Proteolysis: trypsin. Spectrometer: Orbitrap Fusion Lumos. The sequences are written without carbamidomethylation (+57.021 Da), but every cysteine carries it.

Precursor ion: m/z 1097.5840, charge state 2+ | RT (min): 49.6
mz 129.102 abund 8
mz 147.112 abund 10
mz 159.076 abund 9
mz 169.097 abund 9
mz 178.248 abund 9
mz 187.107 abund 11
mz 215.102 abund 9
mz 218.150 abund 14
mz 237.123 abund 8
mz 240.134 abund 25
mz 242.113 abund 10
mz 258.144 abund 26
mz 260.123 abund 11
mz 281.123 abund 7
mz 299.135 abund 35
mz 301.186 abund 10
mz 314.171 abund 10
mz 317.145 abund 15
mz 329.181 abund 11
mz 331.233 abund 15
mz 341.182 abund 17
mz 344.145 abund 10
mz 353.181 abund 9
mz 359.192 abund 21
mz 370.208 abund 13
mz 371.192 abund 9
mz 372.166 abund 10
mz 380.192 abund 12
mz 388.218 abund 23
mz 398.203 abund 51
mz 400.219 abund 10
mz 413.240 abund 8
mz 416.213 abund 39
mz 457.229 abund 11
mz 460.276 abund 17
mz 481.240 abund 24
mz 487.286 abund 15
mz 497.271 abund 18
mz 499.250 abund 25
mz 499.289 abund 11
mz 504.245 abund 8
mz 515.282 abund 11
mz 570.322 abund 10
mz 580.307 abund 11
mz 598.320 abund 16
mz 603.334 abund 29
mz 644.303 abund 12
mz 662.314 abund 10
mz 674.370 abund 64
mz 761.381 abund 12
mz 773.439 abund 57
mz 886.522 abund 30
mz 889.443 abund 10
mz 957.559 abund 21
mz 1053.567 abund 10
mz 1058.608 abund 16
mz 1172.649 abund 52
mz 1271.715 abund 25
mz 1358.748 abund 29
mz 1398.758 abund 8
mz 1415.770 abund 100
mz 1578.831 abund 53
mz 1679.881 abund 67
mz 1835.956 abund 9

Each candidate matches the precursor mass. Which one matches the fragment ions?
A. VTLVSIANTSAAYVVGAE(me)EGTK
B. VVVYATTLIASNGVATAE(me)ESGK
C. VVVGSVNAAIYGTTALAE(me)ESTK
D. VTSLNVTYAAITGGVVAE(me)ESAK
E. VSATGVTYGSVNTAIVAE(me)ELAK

E, that is, VSATGVTYGSVNTAIVAE(me)ELAK. Totals of matched b and y ions: 1 for A, 1 for B, 1 for C, 4 for D and 22 for E.

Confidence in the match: 90%
Peak annotations:
* 147.112 = y1
* 218.150 = y2
* 331.233 = y3
* 460.276 = y4
* 603.334 = y5
* 674.370 = y6
* 773.439 = y7
* 886.522 = y8
* 957.559 = y9
* 1058.608 = y10
* 1172.649 = y11
* 1271.715 = y12
* 1358.748 = y13
* 1415.770 = y14
* 1578.831 = y15
* 1679.881 = y16
* 1835.956 = y18
* 187.107 = b2
* 258.144 = b3
* 359.192 = b4
* 416.213 = b5
* 515.282 = b6
* 129.102 = y1-H2O
* 169.097 = b2-H2O
* 240.134 = b3-H2O
* 341.182 = b4-H2O
* 398.203 = b5-H2O
* 497.271 = b6-H2O
* 598.320 = b7-H2O
* 761.381 = b8-H2O
* 388.218 = a5
* 487.286 = a6
* 159.076 = internal SA
* 215.102 = internal AE(me)
* 242.113 = internal SAT-H2O
* 260.123 = internal SAT
* 314.171 = internal VAE(me)
* 317.145 = internal SATG
* 329.181 = internal ATGV
* 344.145 = internal AE(me)E
* 400.219 = internal NTAI
* 457.229 = internal AE(me)EL